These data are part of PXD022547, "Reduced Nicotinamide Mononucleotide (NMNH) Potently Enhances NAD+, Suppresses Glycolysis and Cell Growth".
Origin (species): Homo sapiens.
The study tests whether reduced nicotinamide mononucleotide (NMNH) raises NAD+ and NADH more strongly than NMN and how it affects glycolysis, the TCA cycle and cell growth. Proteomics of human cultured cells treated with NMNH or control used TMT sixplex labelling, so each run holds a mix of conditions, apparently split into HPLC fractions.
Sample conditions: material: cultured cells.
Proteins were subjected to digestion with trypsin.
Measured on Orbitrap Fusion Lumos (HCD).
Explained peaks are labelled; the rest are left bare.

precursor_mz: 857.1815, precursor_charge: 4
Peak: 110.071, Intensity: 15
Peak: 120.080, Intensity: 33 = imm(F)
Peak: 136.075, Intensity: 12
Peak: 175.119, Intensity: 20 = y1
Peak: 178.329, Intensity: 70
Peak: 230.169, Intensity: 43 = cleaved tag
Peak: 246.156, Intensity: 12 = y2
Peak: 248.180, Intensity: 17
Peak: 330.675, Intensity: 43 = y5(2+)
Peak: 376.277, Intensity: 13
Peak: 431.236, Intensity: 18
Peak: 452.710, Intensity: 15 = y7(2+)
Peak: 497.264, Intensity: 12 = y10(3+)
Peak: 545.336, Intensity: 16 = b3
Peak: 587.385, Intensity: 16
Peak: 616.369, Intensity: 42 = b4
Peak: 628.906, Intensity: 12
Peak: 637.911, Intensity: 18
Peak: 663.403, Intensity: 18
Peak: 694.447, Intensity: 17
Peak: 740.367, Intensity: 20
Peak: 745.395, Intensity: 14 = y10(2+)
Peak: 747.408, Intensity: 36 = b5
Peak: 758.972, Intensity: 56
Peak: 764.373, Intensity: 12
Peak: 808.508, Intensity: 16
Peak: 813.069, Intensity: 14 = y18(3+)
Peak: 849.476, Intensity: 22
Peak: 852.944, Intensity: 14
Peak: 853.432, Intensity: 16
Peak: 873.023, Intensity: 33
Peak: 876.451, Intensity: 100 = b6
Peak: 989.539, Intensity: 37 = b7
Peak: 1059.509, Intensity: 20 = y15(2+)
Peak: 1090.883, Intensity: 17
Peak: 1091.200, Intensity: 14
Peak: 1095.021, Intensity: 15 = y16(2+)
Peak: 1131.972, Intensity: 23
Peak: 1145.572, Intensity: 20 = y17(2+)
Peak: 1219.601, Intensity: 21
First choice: [TMT6plex]-LMAAMEIFTAQQQEDIK[TMT6plex]DEDEREAR
ID confidence: 99%
Chemical formula: C139[13C]8H239N37[15N]2O50S2 | Calculated monoisotopic mass: 3424.7009 Da | Precursor mass error: -1.2 ppm | Explained intensity: 50% | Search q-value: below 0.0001 | Taxon: Homo sapiens | Observed mass: 3424.697 Da | Order not shown by the fragments: L1-A3, Q11-D15, I16-D18, E19-D20, E21-E23